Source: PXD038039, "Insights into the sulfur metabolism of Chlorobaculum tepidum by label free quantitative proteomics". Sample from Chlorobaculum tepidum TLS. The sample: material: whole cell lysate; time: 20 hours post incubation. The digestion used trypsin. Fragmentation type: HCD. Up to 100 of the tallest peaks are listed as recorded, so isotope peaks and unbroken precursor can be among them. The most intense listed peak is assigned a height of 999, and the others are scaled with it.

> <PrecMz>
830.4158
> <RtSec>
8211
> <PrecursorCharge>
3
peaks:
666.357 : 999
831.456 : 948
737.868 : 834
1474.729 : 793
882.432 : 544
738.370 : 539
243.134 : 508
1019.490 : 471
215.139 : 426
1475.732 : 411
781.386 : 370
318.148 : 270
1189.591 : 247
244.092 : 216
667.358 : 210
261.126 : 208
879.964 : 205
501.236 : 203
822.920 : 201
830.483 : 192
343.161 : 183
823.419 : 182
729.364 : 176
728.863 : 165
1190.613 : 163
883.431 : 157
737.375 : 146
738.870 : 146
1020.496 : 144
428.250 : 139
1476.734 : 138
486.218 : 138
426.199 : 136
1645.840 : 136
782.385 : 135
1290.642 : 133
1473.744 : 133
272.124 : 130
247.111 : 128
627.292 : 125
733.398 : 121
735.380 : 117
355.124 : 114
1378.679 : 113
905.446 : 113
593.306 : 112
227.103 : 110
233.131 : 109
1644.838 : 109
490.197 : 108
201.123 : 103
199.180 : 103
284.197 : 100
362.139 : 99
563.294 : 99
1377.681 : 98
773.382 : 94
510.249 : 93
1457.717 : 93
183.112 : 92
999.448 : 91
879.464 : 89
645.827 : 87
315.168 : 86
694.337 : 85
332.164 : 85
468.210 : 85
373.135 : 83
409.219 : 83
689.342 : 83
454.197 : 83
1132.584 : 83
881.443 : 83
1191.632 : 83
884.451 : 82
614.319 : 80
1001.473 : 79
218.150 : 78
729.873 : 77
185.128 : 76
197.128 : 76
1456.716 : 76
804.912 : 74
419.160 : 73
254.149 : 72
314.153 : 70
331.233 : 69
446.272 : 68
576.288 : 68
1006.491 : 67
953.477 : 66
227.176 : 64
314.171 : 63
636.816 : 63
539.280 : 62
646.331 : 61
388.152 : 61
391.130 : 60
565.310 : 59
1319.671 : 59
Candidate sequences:
  IEAGDVM[Oxidation]IGLPSTGLHTN[Deamidated]GYSLAR: very high, 99%
Mods: oxidation on M7 and deamidation on N18 | Molecular formula: C107H173N29O37S | Calculated mass: 2488.2268 Da | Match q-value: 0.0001 | Protein match: Phosphoribosylformylglycinamidine cyclo-ligase (purM, Q8KG74) | Precursor neutral mass: 2488.226 Da
Matched peaks: internal SL-18 (183.112), internal LA (185.128), internal SL (201.123), a2 (215.139), internal M[Oxidation]I-28 (233.131), b2 (243.134), internal AGD (244.092), internal VM[Oxidation] (247.111), internal M[Oxidation]I (261.126), internal GDV (272.124), internal IGL (284.197), b3 (314.171), internal M[Oxidation]IG (318.148), internal AGDV (343.161), internal DVM[Oxidation] (362.139), internal EAGD (373.135), internal TGLH (409.219), internal GDVM[Oxidation] (419.160), y4 (446.272), b5-18 (468.210), b5 (486.218), y9^2+ (510.249), internal PSTGLH (593.306), y12-18^2+ (636.816), y12^2+ (645.827), y12^2+ 13C (646.331), y6 (666.357), y6 13C (667.358), y13^2+ (689.342), y14-18^2+ (728.863), y14-18^2+ 13C (729.364), y14^2+ (737.868), y14^2+ 13C (738.370), y14^2+ 13C2 (738.870), y7 (781.386), y7 13C (782.385), y16^2+ (822.920), y16^2+ 13C (823.419), y17^2+ (879.464), y8 (882.432), y8 13C (883.431), y9-18 (1001.473), y9 (1019.490), y9 13C (1020.496), y10 (1132.584), y11 (1189.591), y12 (1290.642), y13 (1377.681), y13 13C (1378.679), y14-18 (1456.716), y14-18 13C (1457.717), y14 (1474.729), y14 13C (1475.732), y14 13C2 (1476.734), y16 (1644.838), y16 13C (1645.840)